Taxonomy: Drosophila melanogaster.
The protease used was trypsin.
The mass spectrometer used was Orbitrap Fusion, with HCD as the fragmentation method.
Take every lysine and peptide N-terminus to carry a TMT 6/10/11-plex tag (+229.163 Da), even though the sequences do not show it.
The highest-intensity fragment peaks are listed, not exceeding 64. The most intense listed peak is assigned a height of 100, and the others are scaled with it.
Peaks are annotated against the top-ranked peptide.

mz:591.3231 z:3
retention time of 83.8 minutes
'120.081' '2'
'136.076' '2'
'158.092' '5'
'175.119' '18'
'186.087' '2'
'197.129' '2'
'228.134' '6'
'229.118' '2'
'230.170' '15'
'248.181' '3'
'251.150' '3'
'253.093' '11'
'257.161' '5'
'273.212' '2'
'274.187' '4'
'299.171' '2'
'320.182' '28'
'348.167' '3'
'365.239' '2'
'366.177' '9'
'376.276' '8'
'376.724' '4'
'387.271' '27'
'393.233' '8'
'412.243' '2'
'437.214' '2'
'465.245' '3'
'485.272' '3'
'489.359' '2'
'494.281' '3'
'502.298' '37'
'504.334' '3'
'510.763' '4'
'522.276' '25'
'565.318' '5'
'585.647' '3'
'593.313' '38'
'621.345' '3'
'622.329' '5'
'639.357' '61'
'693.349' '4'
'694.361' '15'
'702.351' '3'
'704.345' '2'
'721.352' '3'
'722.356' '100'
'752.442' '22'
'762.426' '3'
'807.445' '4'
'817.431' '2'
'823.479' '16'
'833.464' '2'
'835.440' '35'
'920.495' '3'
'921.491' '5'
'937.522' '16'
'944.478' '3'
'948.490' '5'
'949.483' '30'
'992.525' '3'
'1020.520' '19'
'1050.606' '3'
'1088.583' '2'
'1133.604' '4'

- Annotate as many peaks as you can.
  Imm-Y (136.076) | y1-NH3 (158.092) | y1 (175.119) | int NA (186.087) | int LN (228.134) | int DI (229.118) | cleaved tag (230.170) | int LH (251.150) | int HD (253.093) | y2-NH3 (257.161) | y2 (274.187) | int LNA (299.171) | y5^2 (320.182) | a1 (365.239) | int LHD (366.177) | y6^2 (376.724) | y3 (387.271) | b1 (393.233) | y7^2 (412.243) | int ALHD (437.214) | int HDIV (465.245) | y4-NH3 (485.272) | a2 (494.281) | y4 (502.298) | b2 (522.276) | a3 (565.318) | parent-NH3^3 (585.647) | b3 (593.313) | y5-H2O (621.345) | y5-NH3 (622.329) | y5 (639.357) | b10^2 (693.349) | a4 (694.361) | b4-H2O (704.345) | b4 (722.356) | y6 (752.442) | a5 (807.445) | b5-H2O (817.431) | y7 (823.479) | b5 (835.440) | y8-NH3 (920.495) | a6 (921.491) | y8 (937.522) | b6 (949.483) | a7 (992.525) | b7 (1020.520) | y9 (1050.606) | b8 (1133.604)

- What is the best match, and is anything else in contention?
  YEAELNALHDIVR - 0.99

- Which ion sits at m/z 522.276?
  What appears at m/z 522.276 is b2, namely the first 2 residues (YE), charge 1+.

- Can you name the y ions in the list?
  y1, y2, y3, y4, y5, y6, y7, y8 and y9.